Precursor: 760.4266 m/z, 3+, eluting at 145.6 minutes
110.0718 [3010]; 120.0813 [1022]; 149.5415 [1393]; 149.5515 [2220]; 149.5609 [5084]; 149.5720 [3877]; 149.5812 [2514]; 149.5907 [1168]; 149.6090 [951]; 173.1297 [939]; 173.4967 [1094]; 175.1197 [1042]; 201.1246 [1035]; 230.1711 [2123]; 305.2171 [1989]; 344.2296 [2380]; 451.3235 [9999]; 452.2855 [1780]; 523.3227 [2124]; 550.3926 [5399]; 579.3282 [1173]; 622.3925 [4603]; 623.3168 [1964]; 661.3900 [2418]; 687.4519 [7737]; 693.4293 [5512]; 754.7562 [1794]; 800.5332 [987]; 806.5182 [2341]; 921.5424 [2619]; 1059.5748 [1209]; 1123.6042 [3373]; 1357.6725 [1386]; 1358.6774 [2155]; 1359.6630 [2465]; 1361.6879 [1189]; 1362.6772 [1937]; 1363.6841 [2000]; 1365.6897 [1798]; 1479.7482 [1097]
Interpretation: [+304.2071]-FAVALDSDQNNIHVK[+304.2071] (prob. 0.99)
Molecular formula: C89[13C]14H165N23[15N]4O30; Mass error: +0.6 ppm; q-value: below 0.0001; Protein match: Transcription elongation factor SPT5 (Supt5h, O55201); Location: 581-595; Neutral mass: 2278.258 Da
Annotated peaks:
m/z 451.3235: y1
m/z 687.4519: y3
m/z 693.4293: b4
m/z 550.3926: y2
m/z 622.3925: b3
m/z 1123.6042: b8
m/z 110.0718: imm(H)
m/z 921.5424: b6
m/z 344.2296: y3(2+)
m/z 806.5182: b5
m/z 523.3227: b2
m/z 305.2171: whole tag
m/z 754.7562: precursor-NH3(3+)
m/z 452.2855: b1
m/z 1479.7482: b11
m/z 120.0813: imm(F)
m/z 800.5332: y4

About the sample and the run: Sampled organism(s): Mus musculus. Proteins were cut into peptides with trypsin. Which instrument and fragmentation? Orbitrap Fusion and HCD.